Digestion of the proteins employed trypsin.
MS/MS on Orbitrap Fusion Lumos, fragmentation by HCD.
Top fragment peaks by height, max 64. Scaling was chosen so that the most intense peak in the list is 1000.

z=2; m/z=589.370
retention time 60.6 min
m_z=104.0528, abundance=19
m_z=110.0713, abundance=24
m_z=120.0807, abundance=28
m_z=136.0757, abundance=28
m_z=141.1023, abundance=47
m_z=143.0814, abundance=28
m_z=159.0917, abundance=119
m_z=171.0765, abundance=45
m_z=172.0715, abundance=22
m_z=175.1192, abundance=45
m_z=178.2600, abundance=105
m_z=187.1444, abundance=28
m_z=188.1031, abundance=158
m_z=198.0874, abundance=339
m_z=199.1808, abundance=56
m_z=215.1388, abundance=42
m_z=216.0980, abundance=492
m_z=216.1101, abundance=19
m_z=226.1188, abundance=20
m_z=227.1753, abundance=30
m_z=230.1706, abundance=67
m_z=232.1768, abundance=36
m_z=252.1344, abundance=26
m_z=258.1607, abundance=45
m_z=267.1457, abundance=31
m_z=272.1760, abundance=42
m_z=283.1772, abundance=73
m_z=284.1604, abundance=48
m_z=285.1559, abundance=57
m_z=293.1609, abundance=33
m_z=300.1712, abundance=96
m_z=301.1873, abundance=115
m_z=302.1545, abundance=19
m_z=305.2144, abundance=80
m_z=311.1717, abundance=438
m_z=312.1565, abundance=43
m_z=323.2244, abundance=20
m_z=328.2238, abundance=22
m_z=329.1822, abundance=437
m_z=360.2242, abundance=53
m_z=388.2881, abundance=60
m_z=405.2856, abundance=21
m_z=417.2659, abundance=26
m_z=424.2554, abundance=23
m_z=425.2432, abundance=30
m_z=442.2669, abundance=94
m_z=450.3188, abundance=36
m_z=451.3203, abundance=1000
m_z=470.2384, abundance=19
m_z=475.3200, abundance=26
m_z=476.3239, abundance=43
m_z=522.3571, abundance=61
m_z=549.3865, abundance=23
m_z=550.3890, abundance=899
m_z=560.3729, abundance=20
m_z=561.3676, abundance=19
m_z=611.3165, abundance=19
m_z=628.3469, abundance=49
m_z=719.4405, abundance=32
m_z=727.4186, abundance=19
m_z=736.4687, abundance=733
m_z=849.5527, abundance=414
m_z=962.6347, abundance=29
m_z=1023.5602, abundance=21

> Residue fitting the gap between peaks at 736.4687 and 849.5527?
The observed gap, 113.0840, agrees with the residue mass of leucine or isoleucine (L/I), 113.0841.

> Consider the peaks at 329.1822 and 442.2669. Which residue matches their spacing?
Observed difference: 113.0847. Matching residue: leucine or isoleucine (L/I). Residue mass: 113.0841.

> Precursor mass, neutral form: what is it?
1176.725 Da [(m/z − 1.00728) × 2].

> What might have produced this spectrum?
* NTILWVK[TMTpro] (confidence 98%)

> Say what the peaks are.
imm(W) 159.0917, int. TI-28 187.1444, a2 188.1031, b2-18 198.0874, int. IL-28 199.1808, int. TI 215.1388, b2 216.0980, int. IL 227.1753, int. LW-28 272.1760, int. LW 300.1712, a3 301.1873, cleaved tag 305.2144, b3-18 311.1717, b3-17 312.1565, int. TIL 328.2238, b3 329.1822, b4-18 424.2554, b4-17 425.2432, b4 442.2669, y1 451.3203, y2 550.3890, b5-17 611.3165, b5 628.3469, y3-17 719.4405, b6 727.4186, y3 736.4687, y4 849.5527, y5 962.6347

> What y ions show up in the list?
y1, y2, y3, y4 and y5.

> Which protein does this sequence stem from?
Titin (Ttn, A2ASS6), residues 30672 to 30678.

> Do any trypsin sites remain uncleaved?
There are none.